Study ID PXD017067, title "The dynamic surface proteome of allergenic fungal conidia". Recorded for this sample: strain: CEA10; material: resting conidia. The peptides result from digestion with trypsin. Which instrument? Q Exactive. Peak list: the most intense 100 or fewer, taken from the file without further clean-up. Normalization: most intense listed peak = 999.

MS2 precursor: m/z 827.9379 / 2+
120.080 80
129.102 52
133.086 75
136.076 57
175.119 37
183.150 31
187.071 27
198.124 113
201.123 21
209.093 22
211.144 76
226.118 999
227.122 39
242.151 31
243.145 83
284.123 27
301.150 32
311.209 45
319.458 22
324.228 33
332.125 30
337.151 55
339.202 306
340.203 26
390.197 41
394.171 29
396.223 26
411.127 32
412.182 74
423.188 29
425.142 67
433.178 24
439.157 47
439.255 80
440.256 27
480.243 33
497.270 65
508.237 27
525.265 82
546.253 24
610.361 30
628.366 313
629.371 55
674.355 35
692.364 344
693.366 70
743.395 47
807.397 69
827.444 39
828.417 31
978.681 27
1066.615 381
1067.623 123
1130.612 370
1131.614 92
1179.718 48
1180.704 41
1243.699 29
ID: GEPQLPLLDPSM[Oxidation]TIK [fairly high, 85%]
Calculated mass: 1653.8648 Da | Mass error: -2.1 ppm | Explained intensity: 55% | Observed mass: 1653.861 Da
Peak assignments:
129.102  y1-H2O
187.071  b2
284.123  b3
324.228  internal LPL
332.125  internal PSM[Oxidation]
339.202  internal PQL
340.203  internal PQL isotope
394.171  b4-H2O
412.182  b4
433.178  internal PSM[Oxidation]T
439.255  internal PLLD
440.256  internal PLLD isotope
497.270  a5
508.237  b5-NH3
525.265  b5
628.366  y6-CH4SO
629.371  y6-CH4SO isotope
674.355  y6-H2O
692.364  y6
693.366  y6 isotope
743.395  y7-CH4SO
807.397  y7
1066.615  y10-CH4SO
1067.623  y10-CH4SO isotope
1130.612  y10
1131.614  y10 isotope
1243.699  y11